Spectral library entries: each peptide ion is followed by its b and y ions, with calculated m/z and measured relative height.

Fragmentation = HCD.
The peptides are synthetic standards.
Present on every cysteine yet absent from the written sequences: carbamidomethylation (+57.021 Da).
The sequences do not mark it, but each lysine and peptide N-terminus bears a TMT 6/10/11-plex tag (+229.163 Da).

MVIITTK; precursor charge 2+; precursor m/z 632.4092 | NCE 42
903.608[9] "y6";888.543[2] "b6";804.539[16] "y5";787.495[7] "b5";691.455[28] "y4";686.447[23] "b4";578.371[45] "y3";573.363[69] "b3";
477.323[29] "y2";460.279[95] "b2";376.276[34] "y1";361.211[100] "b1"

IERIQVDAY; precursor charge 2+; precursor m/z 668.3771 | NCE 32
1154.673[1] "b8";1083.636[6] "b7";993.500[6] "y8";869.541[2] "b5";864.457[4] "y7";741.482[2] "b4";628.398[2] "b3";577.840[13] "b8^2";
542.322[100] "b7^2";484.808[4] "b6^2";472.297[4] "b2";435.274[7] "b5^2";371.245[1] "b4^2";343.254[4] "b1";253.118[4] "y2";182.081[7] "y1"

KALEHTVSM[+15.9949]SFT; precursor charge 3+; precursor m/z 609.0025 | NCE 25
853.471[10] "b11^2";779.937[76] "b10^2";736.421[46] "b9^2";662.903[30] "b8^2";619.387[100] "b7^2";588.233[8] "y5";569.853[22] "b6^2";519.329[20] "b5^2";
501.201[4] "y4";450.800[4] "b4^2";354.166[6] "y3";267.134[26] "y2";120.066[10] "y1"

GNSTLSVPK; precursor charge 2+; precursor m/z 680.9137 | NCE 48
888.499[4] "b7";789.430[39] "b6";702.398[41] "b5";659.429[4] "y4";589.314[57] "b4";488.267[24] "b3";473.328[100] "y2";401.235[16] "b2";
376.276[32] "y1";287.192[16] "b1"

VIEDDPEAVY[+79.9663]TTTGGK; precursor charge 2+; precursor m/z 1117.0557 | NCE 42
1432.692[2] "y11";1206.597[2] "y9";1197.620[3] "b9";1135.560[1] "y8";1098.552[5] "b8";1036.491[3] "y7";1027.515[9] "b7";898.472[2] "b6";
801.419[58] "b5";793.462[12] "y6";692.414[13] "y5";686.392[35] "b4";591.366[20] "y4";571.365[17] "b3";490.319[32] "y3";442.323[34] "b2";
433.297[18] "y2";376.276[21] "y1";329.239[100] "b1"

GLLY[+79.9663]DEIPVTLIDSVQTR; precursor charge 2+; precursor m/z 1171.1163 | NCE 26
1751.907[12] "b13";1470.816[14] "y13";1309.664[10] "b9";1228.690[72] "y11";1131.637[100] "y10";1113.543[89] "b7";1032.568[13] "y9";1000.459[23] "b6";
931.521[8] "y8";871.416[41] "b5";818.437[8] "y7";756.389[11] "b4";590.326[65] "y5";513.360[15] "b3";404.225[9] "y3";400.276[23] "b2";
287.192[11] "b1";276.167[8] "y2";175.119[11] "y1"